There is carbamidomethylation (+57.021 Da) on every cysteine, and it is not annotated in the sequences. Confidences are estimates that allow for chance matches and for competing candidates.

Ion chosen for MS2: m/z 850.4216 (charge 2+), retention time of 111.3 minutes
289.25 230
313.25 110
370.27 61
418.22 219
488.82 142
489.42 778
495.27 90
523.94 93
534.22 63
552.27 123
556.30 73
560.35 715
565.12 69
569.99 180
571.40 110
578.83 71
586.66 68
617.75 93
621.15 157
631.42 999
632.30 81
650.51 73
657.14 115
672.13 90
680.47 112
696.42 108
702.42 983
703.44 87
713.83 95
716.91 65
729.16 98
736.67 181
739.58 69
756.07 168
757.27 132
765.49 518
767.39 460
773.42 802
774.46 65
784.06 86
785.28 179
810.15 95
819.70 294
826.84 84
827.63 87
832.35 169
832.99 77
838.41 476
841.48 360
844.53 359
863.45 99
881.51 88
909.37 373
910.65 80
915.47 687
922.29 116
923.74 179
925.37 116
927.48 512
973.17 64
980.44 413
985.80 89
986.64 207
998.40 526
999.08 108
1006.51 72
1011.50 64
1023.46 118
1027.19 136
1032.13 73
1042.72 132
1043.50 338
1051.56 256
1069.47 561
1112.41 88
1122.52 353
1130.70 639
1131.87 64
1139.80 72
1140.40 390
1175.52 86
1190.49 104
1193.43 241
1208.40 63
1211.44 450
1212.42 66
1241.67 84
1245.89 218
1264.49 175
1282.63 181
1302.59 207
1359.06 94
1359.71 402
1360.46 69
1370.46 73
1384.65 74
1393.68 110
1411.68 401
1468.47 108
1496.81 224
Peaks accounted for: 289.25 [y3], 418.22 [y4], 489.42 [y5], 552.27 [b6-H2O], 560.35 [y6], 631.42 [y7], 632.30 [y7 isotope], 657.14 [b7], 696.42 [b8-H2O], 702.42 [y8], 703.44 [y8 isotope], 767.39 [b9-H2O], 773.42 [y9], 774.46 [y9 isotope], 785.28 [b9], 838.41 [b10-H2O], 841.48 [p-H2O++], 844.53 [y10], 909.37 [b11-H2O], 910.65 [b11-NH3], 915.47 [y11], 927.48 [b11], 980.44 [b12-H2O], 986.64 [y12], 998.40 [b12], 1043.50 [y13], 1051.56 [b13-H2O], 1069.47 [b13], 1122.52 [b14-H2O], 1130.70 [y14], 1131.87 [y14 isotope], 1140.40 [b14], 1211.44 [b15], 1212.42 [b15 isotope], 1241.67 [y15-H2O], 1282.63 [b16], 1393.68 [b17-H2O], 1411.68 [b17]
Peptide call: RGLGGESGAAAAAAAAEGGR
How sure: toss-up, 45%
Could also be: RGIGGESGAAAAAAAAEGGR (toss-up, 45%)

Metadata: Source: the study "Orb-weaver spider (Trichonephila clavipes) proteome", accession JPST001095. The sample material stems from Trichonephila clavipes. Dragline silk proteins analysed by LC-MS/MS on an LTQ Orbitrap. Conditions of this sample: material: dragline silk. The proteins were cleaved with trypsin. Instrument: LTQ Orbitrap. Fragment masses are of low resolution, good to about 0.5 m/z.